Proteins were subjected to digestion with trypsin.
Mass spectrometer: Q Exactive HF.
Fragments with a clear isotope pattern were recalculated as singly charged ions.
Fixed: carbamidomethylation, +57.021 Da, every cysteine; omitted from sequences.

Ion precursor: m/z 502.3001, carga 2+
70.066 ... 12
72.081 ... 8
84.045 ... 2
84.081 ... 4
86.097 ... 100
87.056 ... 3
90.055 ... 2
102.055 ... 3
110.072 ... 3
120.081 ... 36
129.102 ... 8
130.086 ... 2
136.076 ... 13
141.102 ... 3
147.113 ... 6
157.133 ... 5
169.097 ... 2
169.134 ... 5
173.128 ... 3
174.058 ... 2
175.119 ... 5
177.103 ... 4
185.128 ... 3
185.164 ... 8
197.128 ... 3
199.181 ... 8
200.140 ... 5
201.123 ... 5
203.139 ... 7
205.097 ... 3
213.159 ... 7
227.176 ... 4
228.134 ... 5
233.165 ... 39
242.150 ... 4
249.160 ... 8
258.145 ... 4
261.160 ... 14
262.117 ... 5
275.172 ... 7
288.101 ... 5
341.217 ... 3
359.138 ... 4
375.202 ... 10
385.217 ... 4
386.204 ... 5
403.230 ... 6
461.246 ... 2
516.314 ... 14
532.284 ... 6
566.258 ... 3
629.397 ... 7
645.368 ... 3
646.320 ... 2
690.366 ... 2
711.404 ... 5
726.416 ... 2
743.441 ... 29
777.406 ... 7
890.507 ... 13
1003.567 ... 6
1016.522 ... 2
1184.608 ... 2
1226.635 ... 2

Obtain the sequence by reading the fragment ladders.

The precursor has m/z 502.3001 and charge 2+, which gives a neutral mass of 1002.586 Da.

y-ion series, C-terminus onward, starting at 19.018 (water plus a proton):
y1 147.113: +128.095 = K
y2 275.172: +128.059 = Q
y3 403.230: +128.058 = Q
y4 516.314: +113.084 = L/I
y5 629.397: +113.083 = L/I
y6 743.441: +114.044 = N
y7 890.507: +147.066 = F
From the last y ion to the whole peptide (MH+): 113.09 = L/I

b series, reading in from the N-terminus, initial value a proton (1.007):
b2 261.160: +260.153 = tentatively F + L/I, order unknown
b3 375.202: +114.042 = N

Matched to IFNILQQK, 1002.586 Da calc. The mass differences alone cannot distinguish L from I.

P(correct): 99%
Matched peaks: {"147.11": "y1", "275.17": "y2", "403.23": "y3", "516.31": "y4", "629.40": "y5", "743.44": "y6", "890.51": "y7", "261.16": "b2", "375.20": "b3", "129.10": "y1-H2O", "130.09": "y1-NH3", "258.15": "y2-NH3", "385.22": "y3-H2O", "386.20": "y3-NH3", "726.42": "y6-NH3", "233.17": "a2", "199.18": "internal-IL-CO", "200.14": "internal-NI-CO", "227.18": "internal-IL", "228.13": "internal-NI", "242.15": "internal-LQ", "262.12": "internal-FN", "341.22": "internal-NIL", "84.05": "Imm-Q-NH3", "84.08": "Imm-K-NH3", "86.10": "Imm-L/I", "87.06": "Imm-N", "120.08": "Imm-F"}